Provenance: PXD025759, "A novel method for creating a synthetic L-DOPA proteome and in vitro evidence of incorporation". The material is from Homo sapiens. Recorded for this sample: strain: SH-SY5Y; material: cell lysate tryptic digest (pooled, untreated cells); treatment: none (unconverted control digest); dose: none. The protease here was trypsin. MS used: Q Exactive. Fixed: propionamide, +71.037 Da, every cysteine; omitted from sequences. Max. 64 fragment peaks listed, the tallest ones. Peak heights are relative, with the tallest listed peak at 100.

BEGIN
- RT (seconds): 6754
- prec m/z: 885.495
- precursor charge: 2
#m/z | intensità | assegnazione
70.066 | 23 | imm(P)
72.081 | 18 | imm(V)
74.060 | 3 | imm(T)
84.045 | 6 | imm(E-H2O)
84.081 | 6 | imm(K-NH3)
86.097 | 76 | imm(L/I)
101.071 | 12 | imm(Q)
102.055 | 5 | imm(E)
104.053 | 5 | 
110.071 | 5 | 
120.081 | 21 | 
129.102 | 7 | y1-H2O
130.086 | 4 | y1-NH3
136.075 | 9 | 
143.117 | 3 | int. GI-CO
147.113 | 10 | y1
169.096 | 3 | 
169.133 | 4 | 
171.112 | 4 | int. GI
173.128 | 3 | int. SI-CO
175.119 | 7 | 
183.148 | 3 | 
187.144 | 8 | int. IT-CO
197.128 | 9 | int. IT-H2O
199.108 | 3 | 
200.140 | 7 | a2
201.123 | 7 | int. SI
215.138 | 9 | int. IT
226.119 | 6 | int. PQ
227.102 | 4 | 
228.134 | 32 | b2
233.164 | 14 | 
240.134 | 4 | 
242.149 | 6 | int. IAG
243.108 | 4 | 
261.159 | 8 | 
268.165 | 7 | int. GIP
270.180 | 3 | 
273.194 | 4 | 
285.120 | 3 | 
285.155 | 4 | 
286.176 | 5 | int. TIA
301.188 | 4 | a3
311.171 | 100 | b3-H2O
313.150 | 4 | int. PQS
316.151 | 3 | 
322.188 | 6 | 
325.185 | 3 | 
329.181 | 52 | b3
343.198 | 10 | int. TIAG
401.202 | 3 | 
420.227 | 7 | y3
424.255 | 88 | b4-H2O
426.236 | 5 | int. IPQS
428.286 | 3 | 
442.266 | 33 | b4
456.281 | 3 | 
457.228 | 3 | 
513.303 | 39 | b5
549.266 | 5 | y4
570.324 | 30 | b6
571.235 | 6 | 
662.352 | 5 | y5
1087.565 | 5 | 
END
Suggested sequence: (carb)-AITIAGIPQSIIECVK
Certainty: strong, 90%
Elemental formula: C78H136N20O24S
Cleavages seen: 9 of 15
Protein match: Poly(rC)-binding protein 2 (PCBP2, Q15366)
Protein positions: 145-160
Precursor neutral mass: 1768.975 Da
Order not shown by the fragments: A1-I2, I7-I11, C14-V15